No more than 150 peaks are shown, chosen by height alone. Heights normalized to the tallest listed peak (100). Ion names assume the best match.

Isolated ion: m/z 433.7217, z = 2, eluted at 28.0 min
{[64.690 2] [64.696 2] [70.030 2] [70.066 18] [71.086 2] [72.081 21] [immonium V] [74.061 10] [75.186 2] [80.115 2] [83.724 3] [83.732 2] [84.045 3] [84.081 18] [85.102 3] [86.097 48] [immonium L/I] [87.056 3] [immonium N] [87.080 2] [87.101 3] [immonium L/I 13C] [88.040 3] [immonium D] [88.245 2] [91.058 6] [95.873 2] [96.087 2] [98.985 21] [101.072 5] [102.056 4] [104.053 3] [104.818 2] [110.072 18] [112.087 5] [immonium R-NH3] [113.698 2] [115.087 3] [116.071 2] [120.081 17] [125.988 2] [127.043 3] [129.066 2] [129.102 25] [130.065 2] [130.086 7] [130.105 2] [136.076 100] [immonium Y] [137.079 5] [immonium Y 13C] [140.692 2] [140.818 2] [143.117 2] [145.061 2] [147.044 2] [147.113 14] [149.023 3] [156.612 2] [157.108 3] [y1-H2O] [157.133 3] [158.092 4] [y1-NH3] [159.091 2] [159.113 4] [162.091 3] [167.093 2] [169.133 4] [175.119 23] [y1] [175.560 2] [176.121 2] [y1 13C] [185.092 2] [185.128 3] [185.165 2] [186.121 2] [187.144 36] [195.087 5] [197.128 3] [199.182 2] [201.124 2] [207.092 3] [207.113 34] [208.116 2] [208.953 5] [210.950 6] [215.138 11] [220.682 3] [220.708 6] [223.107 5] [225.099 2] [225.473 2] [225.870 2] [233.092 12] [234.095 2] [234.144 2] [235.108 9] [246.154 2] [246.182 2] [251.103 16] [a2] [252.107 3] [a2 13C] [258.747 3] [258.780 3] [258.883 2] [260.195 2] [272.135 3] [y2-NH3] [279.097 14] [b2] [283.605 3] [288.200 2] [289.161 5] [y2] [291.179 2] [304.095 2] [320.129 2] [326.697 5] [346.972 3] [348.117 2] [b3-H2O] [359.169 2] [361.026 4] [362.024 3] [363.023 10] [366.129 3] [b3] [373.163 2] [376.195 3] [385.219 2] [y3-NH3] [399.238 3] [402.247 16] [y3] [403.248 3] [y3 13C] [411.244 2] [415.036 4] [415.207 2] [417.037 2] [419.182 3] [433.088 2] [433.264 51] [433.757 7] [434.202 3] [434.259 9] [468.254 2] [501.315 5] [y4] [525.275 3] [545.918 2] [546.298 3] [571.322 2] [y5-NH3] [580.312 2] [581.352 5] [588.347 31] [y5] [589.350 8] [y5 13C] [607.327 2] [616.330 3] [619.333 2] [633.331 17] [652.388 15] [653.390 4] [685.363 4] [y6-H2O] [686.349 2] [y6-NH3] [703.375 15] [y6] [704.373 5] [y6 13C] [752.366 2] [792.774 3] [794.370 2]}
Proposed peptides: {"YDSVINR": "99%"}
Mods: none
Error: -0.6 ppm
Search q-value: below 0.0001
Source protein: Pre-mRNA cleavage complex 2 protein Pcf11 (PCF11, O94913)
Protein positions: 1330-1336
Order not shown by the fragments: none

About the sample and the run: The sample derives from Homo sapiens. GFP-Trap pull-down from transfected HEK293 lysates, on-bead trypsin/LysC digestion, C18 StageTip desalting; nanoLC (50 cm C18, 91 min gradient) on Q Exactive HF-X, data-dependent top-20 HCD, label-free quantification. Sample conditions: strain: HEK293; material: cell lysate; extract: GFP-Trap affinity pull-down. The protease here was trypsin. Measured on Q Exactive HF-X (HCD).